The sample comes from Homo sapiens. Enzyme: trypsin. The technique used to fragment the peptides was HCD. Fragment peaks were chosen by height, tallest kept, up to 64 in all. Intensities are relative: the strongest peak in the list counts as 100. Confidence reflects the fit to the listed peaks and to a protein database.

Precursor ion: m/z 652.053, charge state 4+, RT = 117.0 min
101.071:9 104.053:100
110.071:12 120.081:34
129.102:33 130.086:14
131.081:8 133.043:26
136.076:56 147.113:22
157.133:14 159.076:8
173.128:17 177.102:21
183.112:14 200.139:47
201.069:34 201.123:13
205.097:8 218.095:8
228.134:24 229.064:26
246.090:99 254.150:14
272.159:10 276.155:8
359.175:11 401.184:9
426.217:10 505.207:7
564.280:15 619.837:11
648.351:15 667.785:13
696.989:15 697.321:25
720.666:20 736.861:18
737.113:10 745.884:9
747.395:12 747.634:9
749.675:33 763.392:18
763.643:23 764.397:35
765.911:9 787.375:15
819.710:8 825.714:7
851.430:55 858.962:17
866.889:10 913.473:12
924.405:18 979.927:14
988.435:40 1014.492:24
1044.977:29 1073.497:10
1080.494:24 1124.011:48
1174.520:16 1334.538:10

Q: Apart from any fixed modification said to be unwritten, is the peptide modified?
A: Yes. Mods: carbamidomethylation on C12, carbamidomethylation on C13 and carbamidomethylation on C18.

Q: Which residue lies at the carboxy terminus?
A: K (lysine).

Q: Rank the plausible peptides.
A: MNLSAIQDREIC(cam)C(cam)YSISC(cam)KEK
Estimated confidence: 99%

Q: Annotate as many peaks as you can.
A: 147.113 y1, 276.155 y2, 564.280 y4, 764.397 y6, 851.430 y7, 426.217 y7^2, 1014.492 y8, 1174.520 y9, 667.785 y10^2, 866.889 y13^2, 924.405 y14^2, 988.435 y15^2, 1044.977 y16^2, 696.989 y16^3, 1080.494 y17^2, 720.666 y17^3, 1124.011 y18^2, 749.675 y18^3, 787.375 y19^3, 246.090 b2, 359.175 b3, 129.102 y1-18, 130.086 y1-17, 979.927 y15-17^2, 229.064 b2-17, 218.095 a2, 131.081 internal SA-28, 159.076 internal SA, 173.128 internal LS-28, 183.112 internal LS-18, 200.139 internal NL-28, 201.123 internal LS, 228.134 internal NL, 254.150 internal LSA-18, 272.159 internal LSA, 505.207 internal SC(cam)KE, 101.071 immonium Q, 104.053 immonium M, 133.043 immonium C(cam), 136.076 immonium Y, 697.321 y16^3 13C

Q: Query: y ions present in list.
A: y1, y2, y4, y6, y7, y8, y9, y10, y13, y14, y15, y16, y17, y18 and y19.

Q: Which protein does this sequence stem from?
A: ADP-ribosylation factor-like protein 8A (ARL8A, Q96BM9), residues 147 to 167; it is shared, with other genes numbering 1.

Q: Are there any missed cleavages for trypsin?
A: 2; cleavage was missed after R9 and K19.

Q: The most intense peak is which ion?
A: The ion observed at m/z 104.053 is immonium M. It represents the immonium ion of methionine.